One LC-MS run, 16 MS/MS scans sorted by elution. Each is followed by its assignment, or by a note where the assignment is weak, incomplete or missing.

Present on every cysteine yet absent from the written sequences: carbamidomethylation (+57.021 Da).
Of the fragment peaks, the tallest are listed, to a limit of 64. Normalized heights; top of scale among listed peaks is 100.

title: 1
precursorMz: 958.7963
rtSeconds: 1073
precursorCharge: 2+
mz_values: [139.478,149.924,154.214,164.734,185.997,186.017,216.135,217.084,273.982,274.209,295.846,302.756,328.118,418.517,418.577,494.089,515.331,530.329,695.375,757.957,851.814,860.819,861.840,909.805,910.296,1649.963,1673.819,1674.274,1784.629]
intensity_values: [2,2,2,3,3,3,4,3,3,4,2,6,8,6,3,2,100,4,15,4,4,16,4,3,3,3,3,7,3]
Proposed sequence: no confident match

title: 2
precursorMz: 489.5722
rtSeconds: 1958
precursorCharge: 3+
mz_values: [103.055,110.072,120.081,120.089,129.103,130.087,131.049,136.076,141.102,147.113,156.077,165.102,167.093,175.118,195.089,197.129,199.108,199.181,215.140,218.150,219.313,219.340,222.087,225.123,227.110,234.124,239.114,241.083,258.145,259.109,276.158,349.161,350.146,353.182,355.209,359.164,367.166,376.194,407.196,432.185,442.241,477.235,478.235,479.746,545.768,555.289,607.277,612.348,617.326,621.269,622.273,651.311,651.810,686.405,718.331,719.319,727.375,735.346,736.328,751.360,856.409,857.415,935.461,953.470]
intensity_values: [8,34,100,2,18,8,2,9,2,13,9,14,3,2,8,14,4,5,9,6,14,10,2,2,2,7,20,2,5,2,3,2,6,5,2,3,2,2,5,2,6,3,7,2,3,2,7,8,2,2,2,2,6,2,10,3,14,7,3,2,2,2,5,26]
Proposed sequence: none found

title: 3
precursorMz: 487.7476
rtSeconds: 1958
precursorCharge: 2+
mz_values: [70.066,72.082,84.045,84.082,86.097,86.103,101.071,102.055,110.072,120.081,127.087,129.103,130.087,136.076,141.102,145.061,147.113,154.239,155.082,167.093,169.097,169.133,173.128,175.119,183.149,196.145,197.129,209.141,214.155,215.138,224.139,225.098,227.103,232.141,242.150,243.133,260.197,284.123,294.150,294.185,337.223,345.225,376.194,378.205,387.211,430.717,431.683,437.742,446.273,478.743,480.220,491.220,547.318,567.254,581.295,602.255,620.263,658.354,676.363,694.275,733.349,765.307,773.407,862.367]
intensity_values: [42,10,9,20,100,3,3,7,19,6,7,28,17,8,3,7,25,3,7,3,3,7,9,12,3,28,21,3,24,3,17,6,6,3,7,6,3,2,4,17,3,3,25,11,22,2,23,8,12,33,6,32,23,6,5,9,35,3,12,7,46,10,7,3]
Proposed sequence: SGGPETTLGR (confidence 98%)
Modified residues: none
Chemical formula: C39H67N13O16
From protein: Glucosidase 2 subunit beta (GCS2beta, Q9VJD1)
Location: 460-469
Marked peaks: imm. P (70.066), imm. E-H2O (84.045), imm. L/I (86.097), imm. E (102.055), b2 (145.061), y1 (175.119), y2 (232.141), internal GPE (284.123), y3 (345.225), y7-H2O++ (378.205), y7++ (387.211), y4 (446.273), p-H2O++ (478.743), y5 (547.318), y6-H2O (658.354), y6 (676.363), y7 (773.407)
Further peaks fit a co-eluting peptide: QLLEDSNR, 2+, precursor 487.75. Ions: b2 (242.150), y3 (376.194), y4 (491.220), y5 (620.263), y6 (733.349)

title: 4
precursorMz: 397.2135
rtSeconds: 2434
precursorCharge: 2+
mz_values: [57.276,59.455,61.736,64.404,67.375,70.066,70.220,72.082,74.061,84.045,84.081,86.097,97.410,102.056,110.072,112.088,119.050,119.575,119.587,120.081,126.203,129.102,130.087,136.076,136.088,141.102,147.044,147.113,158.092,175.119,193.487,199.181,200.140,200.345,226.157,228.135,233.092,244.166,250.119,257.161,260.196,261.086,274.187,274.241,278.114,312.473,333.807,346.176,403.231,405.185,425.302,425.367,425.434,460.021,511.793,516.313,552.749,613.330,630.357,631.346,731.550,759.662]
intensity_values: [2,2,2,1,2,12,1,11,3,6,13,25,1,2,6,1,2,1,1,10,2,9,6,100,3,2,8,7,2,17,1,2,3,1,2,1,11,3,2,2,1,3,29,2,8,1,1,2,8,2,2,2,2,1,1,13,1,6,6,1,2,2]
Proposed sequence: YNQGALK (confidence 60%)
Marked peaks: imm. Q-NH3 (84.045), imm. K-NH3 (84.081), imm. L/I (86.097), y1-H2O (129.102), y1-NH3 (130.087), imm. Y (136.076), y1 (147.113), a2 (250.119), y2 (260.196), b2-NH3 (261.086), b2 (278.114), y5 (516.313), y6-NH3 (613.330), y6 (630.357)

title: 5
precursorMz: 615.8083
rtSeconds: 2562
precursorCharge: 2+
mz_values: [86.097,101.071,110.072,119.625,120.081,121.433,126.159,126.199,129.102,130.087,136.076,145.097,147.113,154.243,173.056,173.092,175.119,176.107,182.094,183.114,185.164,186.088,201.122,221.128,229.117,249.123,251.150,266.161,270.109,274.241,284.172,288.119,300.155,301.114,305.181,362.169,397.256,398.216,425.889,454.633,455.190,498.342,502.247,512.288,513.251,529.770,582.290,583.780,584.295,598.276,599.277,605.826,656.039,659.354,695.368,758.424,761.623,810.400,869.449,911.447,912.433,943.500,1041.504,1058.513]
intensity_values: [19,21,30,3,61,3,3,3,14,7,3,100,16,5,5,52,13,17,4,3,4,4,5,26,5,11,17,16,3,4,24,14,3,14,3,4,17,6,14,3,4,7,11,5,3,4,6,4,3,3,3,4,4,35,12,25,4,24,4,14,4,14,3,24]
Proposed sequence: not identified

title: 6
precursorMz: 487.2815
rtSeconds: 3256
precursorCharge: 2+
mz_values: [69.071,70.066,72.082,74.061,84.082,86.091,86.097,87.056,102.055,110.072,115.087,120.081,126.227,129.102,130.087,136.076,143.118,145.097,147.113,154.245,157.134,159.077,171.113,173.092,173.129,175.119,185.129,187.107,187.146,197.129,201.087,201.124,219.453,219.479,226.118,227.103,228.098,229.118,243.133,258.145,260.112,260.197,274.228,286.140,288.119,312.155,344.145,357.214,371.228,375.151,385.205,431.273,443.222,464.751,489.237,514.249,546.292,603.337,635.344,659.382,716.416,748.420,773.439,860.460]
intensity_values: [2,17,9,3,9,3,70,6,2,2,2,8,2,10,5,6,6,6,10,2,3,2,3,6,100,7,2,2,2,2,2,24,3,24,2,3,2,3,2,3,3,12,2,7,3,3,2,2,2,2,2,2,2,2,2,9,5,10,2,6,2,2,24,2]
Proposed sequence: SLGIDVEIK (confidence 70%)
Marked peaks: imm. V (72.082), imm. K-NH3 (84.082), imm. L/I (86.097), imm. E (102.055), y1-H2O (129.102), y1-NH3 (130.087), internal LG-CO (143.118), y1 (147.113), internal LG (171.113), a2 (173.129), b2 (201.124), internal ID (229.118), internal EI (243.133), b3 (258.145), y2 (260.197), internal GID (286.140), internal DVE (344.145), b4 (371.228), y5 (603.337), y6 (716.416), y7 (773.439)

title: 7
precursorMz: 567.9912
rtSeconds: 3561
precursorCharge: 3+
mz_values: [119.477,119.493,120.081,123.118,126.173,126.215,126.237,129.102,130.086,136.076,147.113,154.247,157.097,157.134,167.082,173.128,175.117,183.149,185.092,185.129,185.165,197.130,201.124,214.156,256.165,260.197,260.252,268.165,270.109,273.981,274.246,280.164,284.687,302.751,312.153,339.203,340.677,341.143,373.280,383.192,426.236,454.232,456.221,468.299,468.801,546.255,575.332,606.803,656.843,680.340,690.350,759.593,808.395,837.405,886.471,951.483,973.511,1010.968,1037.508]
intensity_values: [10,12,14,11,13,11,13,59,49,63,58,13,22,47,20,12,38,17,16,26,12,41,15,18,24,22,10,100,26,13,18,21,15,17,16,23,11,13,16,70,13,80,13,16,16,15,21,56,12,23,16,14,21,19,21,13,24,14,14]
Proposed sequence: not identified

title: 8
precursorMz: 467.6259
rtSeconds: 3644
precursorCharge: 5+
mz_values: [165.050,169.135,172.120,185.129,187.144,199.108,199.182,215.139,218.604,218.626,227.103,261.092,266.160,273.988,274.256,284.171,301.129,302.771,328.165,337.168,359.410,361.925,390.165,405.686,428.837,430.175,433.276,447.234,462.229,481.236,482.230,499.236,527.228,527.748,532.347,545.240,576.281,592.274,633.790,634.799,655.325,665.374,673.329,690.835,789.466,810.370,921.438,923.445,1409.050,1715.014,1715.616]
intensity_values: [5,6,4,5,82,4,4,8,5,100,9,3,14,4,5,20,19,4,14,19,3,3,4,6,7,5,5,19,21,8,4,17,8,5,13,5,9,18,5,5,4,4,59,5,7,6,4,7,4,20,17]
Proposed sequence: TIVSHYWHLMETYPEYHK (confidence 90%)
Modified residues: none
Chemical formula: C110H152N26O29S
From protein: Larval serum protein 2 (Lsp2, Q24388)
Location: 415-432
Marked peaks: a2 (187.144), b2 (215.139), y2-H2O (266.160), y2 (284.171), y5-H2O++ (328.165), y5++ (337.168), internal YPE (390.165), y3 (447.234), internal PEYH (527.228), y4 (576.281), y5-H2O (655.325), y5 (673.329)

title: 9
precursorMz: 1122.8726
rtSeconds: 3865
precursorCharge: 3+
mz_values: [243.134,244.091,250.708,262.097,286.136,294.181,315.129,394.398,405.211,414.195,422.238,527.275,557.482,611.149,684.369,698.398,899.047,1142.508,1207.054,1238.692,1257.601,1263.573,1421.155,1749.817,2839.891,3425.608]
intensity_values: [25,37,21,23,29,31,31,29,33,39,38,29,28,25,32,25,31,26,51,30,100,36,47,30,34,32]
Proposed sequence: VADQLGLEQPEENKDDSQLSDEELYVQFK (confidence 90%)
Modified residues: none
Chemical formula: C145H224N36O56
From protein: LD43650p (Mtch, Q9V3Y4)
Location: 104-132
Marked peaks: internal LE (243.134), internal DQ (244.091), b3 (286.136), y2 (294.181), internal ADQ (315.129), y3-NH3 (405.211), b4 (414.195), y3 (422.238), b5 (527.275), y5 (684.369), y20++ (1207.054), y10 (1257.601)

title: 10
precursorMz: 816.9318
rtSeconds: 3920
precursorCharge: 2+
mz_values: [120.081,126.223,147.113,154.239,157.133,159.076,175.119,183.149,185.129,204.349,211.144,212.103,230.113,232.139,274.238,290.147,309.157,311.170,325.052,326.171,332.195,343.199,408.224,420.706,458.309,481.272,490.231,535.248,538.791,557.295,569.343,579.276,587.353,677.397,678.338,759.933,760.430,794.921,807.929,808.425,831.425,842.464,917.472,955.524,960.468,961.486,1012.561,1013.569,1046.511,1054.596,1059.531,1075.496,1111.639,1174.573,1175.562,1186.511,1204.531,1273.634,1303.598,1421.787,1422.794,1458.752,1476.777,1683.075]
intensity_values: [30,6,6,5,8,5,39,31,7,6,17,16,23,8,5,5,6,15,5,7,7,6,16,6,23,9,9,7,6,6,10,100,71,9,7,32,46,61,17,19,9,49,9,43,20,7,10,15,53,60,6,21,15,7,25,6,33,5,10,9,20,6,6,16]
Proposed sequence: unassigned
A peptide near this m/z would explain some peaks: LAFVEDELEVAEDR, 2+, precursor 817.90. Ions: y1 (175.119), b2 (185.129), y2 (290.147), b3 (332.195), y7 (831.425), y8 (960.468), b9 (1046.511), y9 (1075.496), y10 (1204.531), y11 (1303.598)

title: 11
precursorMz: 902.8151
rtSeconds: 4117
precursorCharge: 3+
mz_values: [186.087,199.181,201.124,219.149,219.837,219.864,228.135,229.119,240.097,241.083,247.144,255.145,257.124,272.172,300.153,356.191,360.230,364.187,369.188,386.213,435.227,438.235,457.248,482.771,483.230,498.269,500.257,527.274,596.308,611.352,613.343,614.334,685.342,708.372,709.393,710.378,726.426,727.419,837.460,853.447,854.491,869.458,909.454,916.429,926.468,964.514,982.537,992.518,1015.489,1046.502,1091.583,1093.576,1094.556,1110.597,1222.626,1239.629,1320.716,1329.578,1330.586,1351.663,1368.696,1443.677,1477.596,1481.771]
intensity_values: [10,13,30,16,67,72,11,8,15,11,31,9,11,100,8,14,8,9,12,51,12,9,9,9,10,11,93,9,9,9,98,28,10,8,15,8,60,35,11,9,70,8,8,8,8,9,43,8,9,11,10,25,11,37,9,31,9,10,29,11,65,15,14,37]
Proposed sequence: unidentified

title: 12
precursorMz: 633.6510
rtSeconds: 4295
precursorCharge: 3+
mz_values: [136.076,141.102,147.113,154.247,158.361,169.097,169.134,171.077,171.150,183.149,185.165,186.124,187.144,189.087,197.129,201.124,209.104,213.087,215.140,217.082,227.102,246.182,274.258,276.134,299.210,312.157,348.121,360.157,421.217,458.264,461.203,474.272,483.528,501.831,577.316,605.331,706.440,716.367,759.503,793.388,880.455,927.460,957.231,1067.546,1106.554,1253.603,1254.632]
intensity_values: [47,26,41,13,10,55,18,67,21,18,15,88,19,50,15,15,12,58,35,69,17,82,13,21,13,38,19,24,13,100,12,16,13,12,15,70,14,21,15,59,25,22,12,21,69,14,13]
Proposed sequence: no reliable match

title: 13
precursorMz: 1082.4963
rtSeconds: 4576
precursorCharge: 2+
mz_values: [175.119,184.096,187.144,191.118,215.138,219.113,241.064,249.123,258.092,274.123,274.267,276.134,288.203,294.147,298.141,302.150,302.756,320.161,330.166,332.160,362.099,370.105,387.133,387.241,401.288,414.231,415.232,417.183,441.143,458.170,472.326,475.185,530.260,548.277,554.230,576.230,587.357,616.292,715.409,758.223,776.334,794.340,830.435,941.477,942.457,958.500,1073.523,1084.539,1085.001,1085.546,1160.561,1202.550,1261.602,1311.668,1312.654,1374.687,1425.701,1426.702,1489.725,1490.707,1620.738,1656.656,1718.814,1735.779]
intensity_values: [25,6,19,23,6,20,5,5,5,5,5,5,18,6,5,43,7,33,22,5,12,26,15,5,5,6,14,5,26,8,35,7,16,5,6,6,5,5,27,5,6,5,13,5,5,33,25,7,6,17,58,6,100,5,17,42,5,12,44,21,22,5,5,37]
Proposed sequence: unassigned

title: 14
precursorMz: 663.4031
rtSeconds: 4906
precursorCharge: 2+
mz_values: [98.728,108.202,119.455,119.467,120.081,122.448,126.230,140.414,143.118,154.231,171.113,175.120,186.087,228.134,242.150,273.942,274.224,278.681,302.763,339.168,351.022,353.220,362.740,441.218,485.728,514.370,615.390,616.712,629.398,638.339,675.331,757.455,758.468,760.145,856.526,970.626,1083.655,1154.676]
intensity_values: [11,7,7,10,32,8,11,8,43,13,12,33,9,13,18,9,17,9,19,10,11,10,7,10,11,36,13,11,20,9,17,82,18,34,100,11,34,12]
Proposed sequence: unidentified

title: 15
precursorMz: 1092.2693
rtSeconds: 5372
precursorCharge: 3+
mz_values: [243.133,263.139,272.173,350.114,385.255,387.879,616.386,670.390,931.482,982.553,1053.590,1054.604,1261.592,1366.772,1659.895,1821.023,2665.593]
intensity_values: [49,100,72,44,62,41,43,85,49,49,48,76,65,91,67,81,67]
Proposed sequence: unidentified

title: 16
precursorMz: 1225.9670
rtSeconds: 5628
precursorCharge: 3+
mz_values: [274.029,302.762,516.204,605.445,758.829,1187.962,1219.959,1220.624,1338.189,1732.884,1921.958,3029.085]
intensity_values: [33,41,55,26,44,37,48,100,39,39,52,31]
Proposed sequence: none found

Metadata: The sample originates from Drosophila melanogaster. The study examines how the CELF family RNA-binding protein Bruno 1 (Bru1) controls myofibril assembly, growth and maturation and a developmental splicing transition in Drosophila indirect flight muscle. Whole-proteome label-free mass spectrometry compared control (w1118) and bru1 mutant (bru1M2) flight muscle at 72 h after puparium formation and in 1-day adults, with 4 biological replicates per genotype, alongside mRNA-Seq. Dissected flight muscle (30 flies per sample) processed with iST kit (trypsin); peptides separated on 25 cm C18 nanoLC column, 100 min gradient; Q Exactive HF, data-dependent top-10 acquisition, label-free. The sample: material: flight muscle. The proteins were cleaved with trypsin. Mass spectrometer Q Exactive HF, fragmentation HCD.